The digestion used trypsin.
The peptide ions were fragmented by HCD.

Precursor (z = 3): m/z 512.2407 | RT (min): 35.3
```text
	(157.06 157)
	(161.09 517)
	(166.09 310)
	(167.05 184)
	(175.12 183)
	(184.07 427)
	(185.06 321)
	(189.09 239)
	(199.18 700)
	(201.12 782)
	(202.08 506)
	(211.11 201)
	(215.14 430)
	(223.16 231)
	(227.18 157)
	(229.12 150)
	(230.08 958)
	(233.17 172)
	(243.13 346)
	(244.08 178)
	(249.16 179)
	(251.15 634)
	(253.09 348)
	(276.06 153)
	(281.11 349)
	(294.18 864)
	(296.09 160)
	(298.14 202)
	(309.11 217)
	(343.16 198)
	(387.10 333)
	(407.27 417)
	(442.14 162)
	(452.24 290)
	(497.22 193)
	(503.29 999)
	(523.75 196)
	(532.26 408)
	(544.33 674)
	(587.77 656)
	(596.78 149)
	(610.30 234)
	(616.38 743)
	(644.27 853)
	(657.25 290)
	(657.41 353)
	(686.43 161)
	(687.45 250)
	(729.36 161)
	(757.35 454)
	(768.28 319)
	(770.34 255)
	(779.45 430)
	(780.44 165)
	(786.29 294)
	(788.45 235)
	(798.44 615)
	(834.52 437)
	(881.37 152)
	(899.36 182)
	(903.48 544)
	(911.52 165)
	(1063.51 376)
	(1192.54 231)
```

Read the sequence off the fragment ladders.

Charge 3+ and m/z 512.2407 put the neutral mass of the precursor at 1533.700 Da.

In the y series, reading runs from the C-terminus and begins at water plus a proton (19.018):
y2 294.18: +275.16 = a gap, perhaps F + K
y3 407.27: +113.09 = L/I
y4 544.33: +137.06 = H
y5 657.41: +113.08 = L/I
y6 788.45: +131.04 = M
y7 903.48: +115.03 = D
y8 1063.51: +160.03 = C(+57.02)
y9 1192.54: +129.03 = E
The last y ion falls 342.17 short of MH+, which corresponds to a gap, perhaps R + W

b series read N-terminus first; origin at a proton (1.007):
b2 230.08: +229.07 = a gap, perhaps D + N
b3 343.16: +113.08 = L/I

What the steps support is <229.07>LEC[Carbamidomethyl]DMLHL<275.16>; they leave the rest open. L stands for leucine or isoleucine, which have the same mass.

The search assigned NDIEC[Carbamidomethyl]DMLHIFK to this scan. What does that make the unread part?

Gap 229.07 -> ND (229.070)
Gap 275.16 -> FK (275.163)
Its calculated mass is 1533.696 Da, and the precursor gives 1533.700.

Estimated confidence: 0.99
Fragment ions: 202.08 a2, 230.08 b2, 294.18 y2, 343.16 b3, 407.27 y3, 452.24 y7^2+, 497.22 int. DMLH, 523.75 y8-17^2+, 532.26 y8^2+, 544.33 y4, 587.77 y9-18^2+, 596.78 y9^2+, 657.41 y5, 788.45 y6, 903.48 y7, 1063.51 y8, 1192.54 y9